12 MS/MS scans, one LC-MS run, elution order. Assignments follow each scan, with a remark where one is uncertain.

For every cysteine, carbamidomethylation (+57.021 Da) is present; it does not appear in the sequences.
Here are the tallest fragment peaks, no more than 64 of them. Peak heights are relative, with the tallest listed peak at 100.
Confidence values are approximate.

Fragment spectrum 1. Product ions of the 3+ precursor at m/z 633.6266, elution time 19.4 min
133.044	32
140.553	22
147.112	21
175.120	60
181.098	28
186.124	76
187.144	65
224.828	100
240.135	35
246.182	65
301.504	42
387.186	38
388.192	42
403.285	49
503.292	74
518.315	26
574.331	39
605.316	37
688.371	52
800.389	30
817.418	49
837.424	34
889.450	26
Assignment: no confident match
Precursor neutral mass: 1897.858 Da

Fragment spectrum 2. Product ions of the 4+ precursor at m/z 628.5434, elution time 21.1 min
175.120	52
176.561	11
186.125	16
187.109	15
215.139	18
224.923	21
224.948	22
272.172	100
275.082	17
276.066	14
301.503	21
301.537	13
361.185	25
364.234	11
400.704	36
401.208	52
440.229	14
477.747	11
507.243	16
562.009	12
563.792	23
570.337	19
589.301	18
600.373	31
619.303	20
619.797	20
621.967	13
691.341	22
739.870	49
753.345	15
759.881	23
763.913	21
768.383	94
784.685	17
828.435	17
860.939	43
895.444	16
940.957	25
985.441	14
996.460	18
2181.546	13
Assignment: AANCDVCGKGPGFGNNISHSHRR
Assignment confidence: 0.90
Alternative assignments: none found
Share of listed intensity explained: 32% | Protein: Large ribosomal subunit protein bL28 (rpmB, A0ABY6ICA8) | Location: 2-24 | Precursor neutral mass: 2510.144 Da
Annotation:
175.120	52	y1
176.561	11	n/a
186.125	16	n/a
187.109	15	n/a
215.139	18	n/a
224.923	21	n/a
224.948	22	n/a
272.172	100	n/a
275.082	17	n/a
276.066	14	n/a
301.503	21	n/a
301.537	13	n/a
361.185	25	n/a
364.234	11	n/a
400.704	36	n/a
401.208	52	n/a
440.229	14	n/a
477.747	11	n/a
507.243	16	n/a
562.009	12	n/a
563.792	23	n/a
570.337	19	n/a
589.301	18	y10++
600.373	31	n/a
619.303	20	n/a
619.797	20	n/a
621.967	13	n/a
691.341	22	y12++
739.870	49	y13++
753.345	15	n/a
759.881	23	y14-NH3++
763.913	21	n/a
768.383	94	y14++
784.685	17	n/a
828.435	17	n/a
860.939	43	y16++
895.444	16	n/a
940.957	25	y17++
985.441	14	n/a
996.460	18	n/a
2181.546	13	n/a

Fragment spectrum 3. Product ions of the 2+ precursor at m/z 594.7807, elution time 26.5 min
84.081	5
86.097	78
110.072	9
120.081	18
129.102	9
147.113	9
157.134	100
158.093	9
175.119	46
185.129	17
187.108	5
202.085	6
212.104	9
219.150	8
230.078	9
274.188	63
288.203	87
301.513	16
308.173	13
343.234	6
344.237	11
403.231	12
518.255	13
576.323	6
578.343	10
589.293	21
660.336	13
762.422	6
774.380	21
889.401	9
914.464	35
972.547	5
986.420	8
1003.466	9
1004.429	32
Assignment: unknown
Precursor neutral mass: 1187.547 Da
Some peaks fit a peptide that may have been co-isolated: AINDNAADDIR (2+, m/z 594.29): y1 175.119, b2 185.129, y2 288.203, y3 403.231, y4 518.255, y5 589.293, y6 660.336, y8 889.401

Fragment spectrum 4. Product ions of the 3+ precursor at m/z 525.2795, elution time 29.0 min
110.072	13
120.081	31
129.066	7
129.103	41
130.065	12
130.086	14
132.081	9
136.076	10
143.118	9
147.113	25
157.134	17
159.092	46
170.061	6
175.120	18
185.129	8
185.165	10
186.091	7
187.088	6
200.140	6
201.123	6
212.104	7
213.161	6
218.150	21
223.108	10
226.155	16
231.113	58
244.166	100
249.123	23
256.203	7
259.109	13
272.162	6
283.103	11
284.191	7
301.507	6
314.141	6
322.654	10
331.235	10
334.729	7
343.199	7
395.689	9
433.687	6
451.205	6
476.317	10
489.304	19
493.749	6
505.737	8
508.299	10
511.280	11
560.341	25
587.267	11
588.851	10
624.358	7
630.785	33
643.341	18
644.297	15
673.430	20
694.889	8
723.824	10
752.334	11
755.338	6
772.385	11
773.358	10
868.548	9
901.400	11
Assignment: unknown
Precursor neutral mass: 1572.817 Da

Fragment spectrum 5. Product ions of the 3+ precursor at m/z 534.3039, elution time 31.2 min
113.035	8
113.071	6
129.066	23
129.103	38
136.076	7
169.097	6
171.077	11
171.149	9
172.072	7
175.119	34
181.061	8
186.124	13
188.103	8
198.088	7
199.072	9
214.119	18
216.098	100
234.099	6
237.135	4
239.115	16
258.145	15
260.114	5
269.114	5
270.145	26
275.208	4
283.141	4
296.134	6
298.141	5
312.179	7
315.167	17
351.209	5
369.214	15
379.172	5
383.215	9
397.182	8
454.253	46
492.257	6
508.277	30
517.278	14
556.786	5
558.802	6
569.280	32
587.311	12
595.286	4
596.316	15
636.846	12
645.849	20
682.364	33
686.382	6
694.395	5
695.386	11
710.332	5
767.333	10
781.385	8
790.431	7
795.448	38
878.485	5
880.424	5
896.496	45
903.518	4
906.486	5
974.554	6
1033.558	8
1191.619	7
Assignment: GGVLDGKALSADEIKK
Assignment confidence: 0.85
Alternative assignments: something unlisted - 0.15
Share of listed intensity explained: 11% | Protein: Large ribosomal subunit protein uL10 (rplJ, A0ABY6I9W9) | Location: 107-122 | Precursor neutral mass: 1599.890 Da
Annotation:
113.035	8	n/a
113.071	6	n/a
129.066	23	n/a
129.103	38	y1-H2O
136.076	7	n/a
169.097	6	n/a
171.077	11	n/a
171.149	9	n/a
172.072	7	n/a
175.119	34	n/a
181.061	8	n/a
186.124	13	a3
188.103	8	n/a
198.088	7	n/a
199.072	9	n/a
214.119	18	b3
216.098	100	n/a
234.099	6	n/a
237.135	4	n/a
239.115	16	n/a
258.145	15	n/a
260.114	5	n/a
269.114	5	n/a
270.145	26	n/a
275.208	4	y2
283.141	4	n/a
296.134	6	n/a
298.141	5	n/a
312.179	7	n/a
315.167	17	n/a
351.209	5	n/a
369.214	15	n/a
379.172	5	n/a
383.215	9	n/a
397.182	8	n/a
454.253	46	n/a
492.257	6	n/a
508.277	30	n/a
517.278	14	n/a
556.786	5	n/a
558.802	6	n/a
569.280	32	n/a
587.311	12	n/a
595.286	4	n/a
596.316	15	n/a
636.846	12	n/a
645.849	20	n/a
682.364	33	n/a
686.382	6	n/a
694.395	5	y13++
695.386	11	n/a
710.332	5	n/a
767.333	10	n/a
781.385	8	n/a
790.431	7	y7
795.448	38	n/a
878.485	5	n/a
880.424	5	n/a
896.496	45	n/a
903.518	4	y8
906.486	5	n/a
974.554	6	y9
1033.558	8	n/a
1191.619	7	n/a

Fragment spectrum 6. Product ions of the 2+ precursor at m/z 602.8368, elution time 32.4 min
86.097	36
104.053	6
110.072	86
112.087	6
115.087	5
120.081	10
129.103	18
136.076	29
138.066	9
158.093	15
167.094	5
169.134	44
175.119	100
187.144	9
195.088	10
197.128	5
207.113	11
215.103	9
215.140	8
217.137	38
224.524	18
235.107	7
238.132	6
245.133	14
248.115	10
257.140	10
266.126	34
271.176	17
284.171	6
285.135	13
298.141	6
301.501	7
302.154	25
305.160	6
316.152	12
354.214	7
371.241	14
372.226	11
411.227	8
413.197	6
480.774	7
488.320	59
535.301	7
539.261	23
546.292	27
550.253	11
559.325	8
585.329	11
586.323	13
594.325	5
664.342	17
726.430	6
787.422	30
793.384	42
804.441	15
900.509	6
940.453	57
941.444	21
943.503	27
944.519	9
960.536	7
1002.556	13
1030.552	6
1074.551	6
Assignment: IMGVGGYRPVR
Assignment confidence: 0.90
Alternative assignments: none found
Share of listed intensity explained: 35% | Precursor neutral mass: 1203.659 Da
Annotation:
86.097	36	imm(L/I)
104.053	6	imm(M)
110.072	86	n/a
112.087	6	imm(R-NH3)
115.087	5	n/a
120.081	10	n/a
129.103	18	n/a
136.076	29	imm(Y)
138.066	9	n/a
158.093	15	y1-NH3
167.094	5	n/a
169.134	44	n/a
175.119	100	y1
187.144	9	n/a
195.088	10	n/a
197.128	5	n/a
207.113	11	n/a
215.103	9	n/a
215.140	8	n/a
217.137	38	a2
224.524	18	n/a
235.107	7	n/a
238.132	6	n/a
245.133	14	b2
248.115	10	n/a
257.140	10	n/a
266.126	34	n/a
271.176	17	n/a
284.171	6	n/a
285.135	13	n/a
298.141	6	n/a
301.501	7	n/a
302.154	25	b3
305.160	6	n/a
316.152	12	n/a
354.214	7	y3-NH3
371.241	14	y3
372.226	11	n/a
411.227	8	n/a
413.197	6	n/a
480.774	7	y9++
488.320	59	n/a
535.301	7	n/a
539.261	23	n/a
546.292	27	y10++
550.253	11	n/a
559.325	8	n/a
585.329	11	n/a
586.323	13	n/a
594.325	5	precursor-NH3++
664.342	17	n/a
726.430	6	n/a
787.422	30	y7-NH3
793.384	42	n/a
804.441	15	n/a
900.509	6	n/a
940.453	57	n/a
941.444	21	n/a
943.503	27	n/a
944.519	9	n/a
960.536	7	y9
1002.556	13	a10
1030.552	6	b10
1074.551	6	y10-NH3
Probably co-isolated: AGHFEENVFR (2+, m/z 603.29): b3 266.126, b4 413.197, y4 535.301, y5 664.342, y6 793.384, y7 940.453

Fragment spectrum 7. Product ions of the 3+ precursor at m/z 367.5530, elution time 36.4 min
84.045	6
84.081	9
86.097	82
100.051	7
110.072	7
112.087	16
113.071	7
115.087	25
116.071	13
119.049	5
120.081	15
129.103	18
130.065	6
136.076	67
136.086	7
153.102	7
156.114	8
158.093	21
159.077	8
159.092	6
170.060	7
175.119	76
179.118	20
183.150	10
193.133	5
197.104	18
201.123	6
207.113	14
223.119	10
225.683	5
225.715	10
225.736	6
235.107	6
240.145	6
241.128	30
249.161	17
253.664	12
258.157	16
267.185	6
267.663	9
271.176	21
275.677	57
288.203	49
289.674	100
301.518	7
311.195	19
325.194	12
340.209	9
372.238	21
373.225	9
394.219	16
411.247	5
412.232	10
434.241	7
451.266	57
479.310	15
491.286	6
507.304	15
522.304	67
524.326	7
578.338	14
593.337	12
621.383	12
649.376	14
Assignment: none found
Precursor neutral mass: 1099.637 Da

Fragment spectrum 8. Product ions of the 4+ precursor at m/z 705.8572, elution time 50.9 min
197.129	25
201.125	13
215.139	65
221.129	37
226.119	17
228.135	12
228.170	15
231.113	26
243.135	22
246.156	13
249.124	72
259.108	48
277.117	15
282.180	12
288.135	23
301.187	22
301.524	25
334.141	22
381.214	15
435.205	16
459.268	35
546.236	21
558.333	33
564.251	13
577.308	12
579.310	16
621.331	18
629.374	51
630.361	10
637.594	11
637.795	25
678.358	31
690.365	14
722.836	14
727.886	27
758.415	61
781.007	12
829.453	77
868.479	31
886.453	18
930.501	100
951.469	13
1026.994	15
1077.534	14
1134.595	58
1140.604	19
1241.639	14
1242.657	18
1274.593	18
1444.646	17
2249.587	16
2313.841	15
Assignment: ELVGAINAHGPFAVGLSGEDAHTMTAVR
Assignment confidence: 0.90
Alternative assignments: none found
Share of listed intensity explained: 17% | Precursor neutral mass: 2819.400 Da
Annotation:
197.129	25	n/a
201.125	13	n/a
215.139	65	a2
221.129	37	n/a
226.119	17	n/a
228.135	12	n/a
228.170	15	n/a
231.113	26	n/a
243.135	22	b2
246.156	13	n/a
249.124	72	n/a
259.108	48	n/a
277.117	15	n/a
282.180	12	n/a
288.135	23	n/a
301.187	22	n/a
301.524	25	n/a
334.141	22	n/a
381.214	15	b4-H2O
435.205	16	n/a
459.268	35	n/a
546.236	21	n/a
558.333	33	n/a
564.251	13	n/a
577.308	12	y5
579.310	16	n/a
621.331	18	n/a
629.374	51	n/a
630.361	10	n/a
637.594	11	n/a
637.795	25	y12++
678.358	31	y6
690.365	14	n/a
722.836	14	y14++
727.886	27	n/a
758.415	61	n/a
781.007	12	n/a
829.453	77	n/a
868.479	31	n/a
886.453	18	y8
930.501	100	n/a
951.469	13	n/a
1026.994	15	y20++
1077.534	14	n/a
1134.595	58	n/a
1140.604	19	n/a
1241.639	14	n/a
1242.657	18	n/a
1274.593	18	y12
1444.646	17	n/a
2249.587	16	n/a
2313.841	15	n/a

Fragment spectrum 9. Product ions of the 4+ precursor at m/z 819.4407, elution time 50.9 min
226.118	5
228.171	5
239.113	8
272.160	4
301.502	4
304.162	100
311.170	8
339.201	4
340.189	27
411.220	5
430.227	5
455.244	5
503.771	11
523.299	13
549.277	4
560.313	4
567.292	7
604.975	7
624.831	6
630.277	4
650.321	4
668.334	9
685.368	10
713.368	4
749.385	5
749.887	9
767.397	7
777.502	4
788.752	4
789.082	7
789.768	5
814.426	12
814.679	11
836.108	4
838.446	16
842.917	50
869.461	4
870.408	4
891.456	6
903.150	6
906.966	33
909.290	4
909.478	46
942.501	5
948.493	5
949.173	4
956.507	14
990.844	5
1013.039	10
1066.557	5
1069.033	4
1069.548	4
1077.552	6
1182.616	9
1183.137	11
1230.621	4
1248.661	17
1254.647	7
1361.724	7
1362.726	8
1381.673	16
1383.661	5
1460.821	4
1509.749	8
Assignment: unidentified
Precursor neutral mass: 3273.734 Da

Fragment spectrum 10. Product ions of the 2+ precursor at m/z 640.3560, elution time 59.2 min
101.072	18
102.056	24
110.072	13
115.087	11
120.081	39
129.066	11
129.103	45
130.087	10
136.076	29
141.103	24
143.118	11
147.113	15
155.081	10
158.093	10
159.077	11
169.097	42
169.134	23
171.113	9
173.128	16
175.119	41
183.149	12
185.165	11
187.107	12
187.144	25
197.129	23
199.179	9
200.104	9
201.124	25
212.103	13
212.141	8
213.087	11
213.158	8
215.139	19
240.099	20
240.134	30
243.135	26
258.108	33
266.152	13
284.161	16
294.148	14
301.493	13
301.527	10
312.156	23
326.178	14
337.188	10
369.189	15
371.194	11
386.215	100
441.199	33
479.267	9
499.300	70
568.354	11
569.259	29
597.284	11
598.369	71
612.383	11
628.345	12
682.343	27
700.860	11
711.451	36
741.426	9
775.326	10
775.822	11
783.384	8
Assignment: (-17.03)-QSIEQLVLPGGR
Assignment confidence: 0.95
Alternative assignments: none found
Share of listed intensity explained: 42% | Protein: alanine transaminase (OGH68_23330, A0ABY6IAT2) | Location: 292-303 | Precursor neutral mass: 1278.697 Da
Annotation:
101.072	18	imm(Q)
102.056	24	imm(E)
110.072	13	n/a
115.087	11	n/a
120.081	39	n/a
129.066	11	n/a
129.103	45	n/a
130.087	10	n/a
136.076	29	n/a
141.103	24	n/a
143.118	11	n/a
147.113	15	n/a
155.081	10	n/a
158.093	10	y1-NH3
159.077	11	n/a
169.097	42	n/a
169.134	23	n/a
171.113	9	n/a
173.128	16	n/a
175.119	41	y1
183.149	12	n/a
185.165	11	n/a
187.107	12	n/a
187.144	25	n/a
197.129	23	n/a
199.179	9	n/a
200.104	9	n/a
201.124	25	n/a
212.103	13	PGG internal
212.141	8	n/a
213.087	11	n/a
213.158	8	n/a
215.139	19	n/a
240.099	20	n/a
240.134	30	n/a
243.135	26	n/a
258.108	33	n/a
266.152	13	n/a
284.161	16	a3
294.148	14	b3-H2O
301.493	13	n/a
301.527	10	n/a
312.156	23	b3
326.178	14	n/a
337.188	10	n/a
369.189	15	y4-NH3
371.194	11	IEQ internal
386.215	100	y4
441.199	33	b4
479.267	9	n/a
499.300	70	y5
568.354	11	n/a
569.259	29	b5
597.284	11	n/a
598.369	71	y6
612.383	11	n/a
628.345	12	n/a
682.343	27	b6
700.860	11	n/a
711.451	36	y7
741.426	9	n/a
775.326	10	n/a
775.822	11	n/a
783.384	8	n/a

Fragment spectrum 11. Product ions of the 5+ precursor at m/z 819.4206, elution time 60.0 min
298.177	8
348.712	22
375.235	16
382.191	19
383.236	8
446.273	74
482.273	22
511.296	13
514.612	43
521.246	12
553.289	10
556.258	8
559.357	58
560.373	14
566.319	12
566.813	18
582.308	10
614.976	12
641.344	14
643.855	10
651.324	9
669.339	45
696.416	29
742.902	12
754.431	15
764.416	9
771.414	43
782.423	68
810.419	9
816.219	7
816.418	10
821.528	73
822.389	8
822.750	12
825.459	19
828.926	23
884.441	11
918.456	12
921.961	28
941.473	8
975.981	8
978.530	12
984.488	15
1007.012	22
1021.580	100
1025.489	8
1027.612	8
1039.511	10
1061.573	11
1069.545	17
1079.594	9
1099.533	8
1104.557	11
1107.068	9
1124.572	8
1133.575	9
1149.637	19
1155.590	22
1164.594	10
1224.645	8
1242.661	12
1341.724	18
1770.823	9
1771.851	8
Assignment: LSSLMHLPVTYVWTHDSIGLGEDGPTHQPVEHLASLR
Assignment confidence: 0.90
Alternative assignments: LSALM(+15.99)HLPVTYVWTHDSIGLGEDGPTHQPVEHLASLR - 0.10
Share of listed intensity explained: 72% | Precursor neutral mass: 4092.067 Da
Annotation (top candidate):
298.177	8	PVT internal
348.712	22	y6++
375.235	16	y3
382.191	19	LMH internal
383.236	8	n/a
446.273	74	y4
482.273	22	n/a
511.296	13	y9++
514.612	43	y14+++
521.246	12	n/a
553.289	10	n/a
556.258	8	n/a
559.357	58	y5
560.373	14	n/a
566.319	12	y10-H2O++
566.813	18	y10-NH3++
582.308	10	n/a
614.976	12	y17+++
641.344	14	a6
643.855	10	y11++
651.324	9	b6-H2O
669.339	45	b6
696.416	29	y6
742.902	12	y13++
754.431	15	a7
764.416	9	n/a
771.414	43	y14++
782.423	68	b7
810.419	9	n/a
816.219	7	n/a
816.418	10	n/a
821.528	73	n/a
822.389	8	n/a
822.750	12	n/a
825.459	19	y7
828.926	23	y15++
884.441	11	y16-H2O++
918.456	12	n/a
921.961	28	y17++
941.473	8	n/a
975.981	8	n/a
978.530	12	n/a
984.488	15	b17++
1007.012	22	y19++
1021.580	100	y9
1025.489	8	n/a
1027.612	8	n/a
1039.511	10	n/a
1061.573	11	b10-H2O
1069.545	17	b19++
1079.594	9	b10
1099.533	8	n/a
1104.557	11	y30+++
1107.068	9	y21++
1124.572	8	n/a
1133.575	9	n/a
1149.637	19	y10
1155.590	22	n/a
1164.594	10	y22++
1224.645	8	b11-H2O
1242.661	12	b11
1341.724	18	b12
1770.823	9	n/a
1771.851	8	n/a

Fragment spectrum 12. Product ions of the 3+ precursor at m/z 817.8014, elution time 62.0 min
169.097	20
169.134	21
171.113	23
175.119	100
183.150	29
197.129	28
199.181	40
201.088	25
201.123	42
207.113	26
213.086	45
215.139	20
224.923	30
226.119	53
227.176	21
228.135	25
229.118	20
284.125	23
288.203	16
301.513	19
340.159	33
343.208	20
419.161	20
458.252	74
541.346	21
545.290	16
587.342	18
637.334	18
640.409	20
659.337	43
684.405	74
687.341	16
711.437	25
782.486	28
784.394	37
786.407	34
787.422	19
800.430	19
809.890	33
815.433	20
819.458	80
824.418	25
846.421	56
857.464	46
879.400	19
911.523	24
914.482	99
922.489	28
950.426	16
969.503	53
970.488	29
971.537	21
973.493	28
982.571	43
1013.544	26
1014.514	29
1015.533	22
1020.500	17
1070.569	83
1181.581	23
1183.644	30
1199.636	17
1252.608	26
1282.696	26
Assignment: AAPQNYLAVIKVIGVGGGGVNAINR
Assignment confidence: 0.90
Alternative assignments: none found
Share of listed intensity explained: 19% | Protein: Cell division protein FtsZ (ftsZ, A0ABY6I3R2) | Location: 2-26 | Precursor neutral mass: 2450.382 Da
Annotation:
169.097	20	n/a
169.134	21	n/a
171.113	23	n/a
175.119	100	y1
183.150	29	n/a
197.129	28	n/a
199.181	40	n/a
201.088	25	n/a
201.123	42	n/a
207.113	26	n/a
213.086	45	n/a
215.139	20	n/a
224.923	30	n/a
226.119	53	n/a
227.176	21	n/a
228.135	25	n/a
229.118	20	n/a
284.125	23	n/a
288.203	16	n/a
301.513	19	n/a
340.159	33	n/a
343.208	20	n/a
419.161	20	n/a
458.252	74	n/a
541.346	21	n/a
545.290	16	n/a
587.342	18	n/a
637.334	18	n/a
640.409	20	n/a
659.337	43	n/a
684.405	74	n/a
687.341	16	n/a
711.437	25	n/a
782.486	28	n/a
784.394	37	n/a
786.407	34	n/a
787.422	19	n/a
800.430	19	y8
809.890	33	n/a
815.433	20	n/a
819.458	80	n/a
824.418	25	n/a
846.421	56	n/a
857.464	46	y9
879.400	19	n/a
911.523	24	n/a
914.482	99	y10
922.489	28	n/a
950.426	16	n/a
969.503	53	n/a
970.488	29	n/a
971.537	21	n/a
973.493	28	n/a
982.571	43	n/a
1013.544	26	y11
1014.514	29	n/a
1015.533	22	n/a
1020.500	17	n/a
1070.569	83	y12
1181.581	23	n/a
1183.644	30	y13
1199.636	17	n/a
1252.608	26	n/a
1282.696	26	n/a

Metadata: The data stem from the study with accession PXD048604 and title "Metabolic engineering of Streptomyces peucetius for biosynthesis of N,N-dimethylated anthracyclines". Source organism: Streptomyces peucetius subsp. caesius. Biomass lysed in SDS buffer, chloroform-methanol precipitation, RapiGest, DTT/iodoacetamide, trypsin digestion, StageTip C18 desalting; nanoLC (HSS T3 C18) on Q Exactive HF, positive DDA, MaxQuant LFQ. The proteins were cleaved with trypsin. Fragmentation: HCD; instrument: Q Exactive HF.